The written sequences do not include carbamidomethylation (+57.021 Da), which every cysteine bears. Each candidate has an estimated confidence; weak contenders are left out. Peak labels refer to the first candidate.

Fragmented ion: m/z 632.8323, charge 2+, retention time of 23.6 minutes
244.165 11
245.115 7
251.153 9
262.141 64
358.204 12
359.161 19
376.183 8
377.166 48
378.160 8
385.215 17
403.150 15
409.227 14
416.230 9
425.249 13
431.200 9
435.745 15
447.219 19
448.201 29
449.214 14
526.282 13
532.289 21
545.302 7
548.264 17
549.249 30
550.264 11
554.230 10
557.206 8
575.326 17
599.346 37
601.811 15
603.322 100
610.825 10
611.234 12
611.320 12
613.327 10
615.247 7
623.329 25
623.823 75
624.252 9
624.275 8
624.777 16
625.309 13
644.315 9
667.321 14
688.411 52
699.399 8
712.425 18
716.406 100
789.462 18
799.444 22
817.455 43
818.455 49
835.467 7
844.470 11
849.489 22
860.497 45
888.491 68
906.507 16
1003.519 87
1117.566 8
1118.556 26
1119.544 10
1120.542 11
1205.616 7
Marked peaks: 245.115 y2-NH3, 262.141 y2, 376.183 internal VEF, 377.166 y3, 385.215 b3, 409.227 b7^2, 435.745 b8-H2O^2, 447.219 internal VEFA, 448.201 y4, 532.289 b4, 549.249 y5, 575.326 a5, 603.322 b5, 623.823 precursor-H2O^2, 644.315 y6-H2O, 688.411 a6, 716.406 b6, 789.462 a7, 799.444 b7-H2O, 817.455 b7, 860.497 a8, 888.491 b8, 1003.519 b9, 1118.556 b10
Peptide matches:
1. RVEFAITAN(deam)DK	firm, 98%
Error: +3.3 ppm | Share of listed intensity explained: 63% | Bond coverage: 8 of 10 | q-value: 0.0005 | Residues the ladder does not order: R1-E3

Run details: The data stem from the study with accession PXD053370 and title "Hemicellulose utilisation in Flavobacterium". The sample analysed here came from Flavobacterium sp. F52. Experimental condition: material: whole cells; medium: minimal A medium with glucose. Digestion: trypsin. Acquisition instrument: Orbitrap Fusion.